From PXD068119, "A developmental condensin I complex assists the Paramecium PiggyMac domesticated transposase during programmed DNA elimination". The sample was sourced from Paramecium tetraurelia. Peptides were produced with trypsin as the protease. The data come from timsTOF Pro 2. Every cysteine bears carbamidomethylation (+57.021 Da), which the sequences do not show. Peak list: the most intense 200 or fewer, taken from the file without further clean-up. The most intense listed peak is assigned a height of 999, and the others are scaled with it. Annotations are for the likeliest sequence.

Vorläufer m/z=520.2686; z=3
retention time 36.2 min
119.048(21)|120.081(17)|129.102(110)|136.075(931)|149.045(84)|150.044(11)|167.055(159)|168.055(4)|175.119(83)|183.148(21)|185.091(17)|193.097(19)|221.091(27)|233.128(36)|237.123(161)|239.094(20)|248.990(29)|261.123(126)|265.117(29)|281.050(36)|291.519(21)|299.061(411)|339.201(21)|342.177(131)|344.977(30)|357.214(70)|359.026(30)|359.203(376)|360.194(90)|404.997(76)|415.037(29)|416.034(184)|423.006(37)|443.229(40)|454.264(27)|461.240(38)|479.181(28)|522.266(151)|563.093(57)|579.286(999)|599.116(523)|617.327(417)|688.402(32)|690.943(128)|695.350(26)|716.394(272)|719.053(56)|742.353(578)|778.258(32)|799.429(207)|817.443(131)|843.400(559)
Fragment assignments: 175.119 y(1), 359.203 y(3), 522.266 y(4), 579.286 y(5), 742.353 y(6), 843.400 y(7), 357.214 b(3), 454.264 b(4), 617.327 b(5), 716.394 b(6), 817.443 b(7), 342.177 y(3)-NH3, 339.201 b(3)-H2O, 799.429 b(7)-H2O, 688.402 a(6), 185.091 PS internal, 193.097 YG-CO internal, 221.091 YG internal, 233.128 PY-CO internal, 237.123 TY-CO internal, 261.123 PY internal, 265.117 TY internal, 461.240 PYVT internal, 136.075 immonium Y
Top hit: KVEPYVTYGYPSR
Certainty: secure, 99%
Lower-ranked matches: none
Molecular formula: C73H107N17O21
Calculated mass: 1557.7827 Da
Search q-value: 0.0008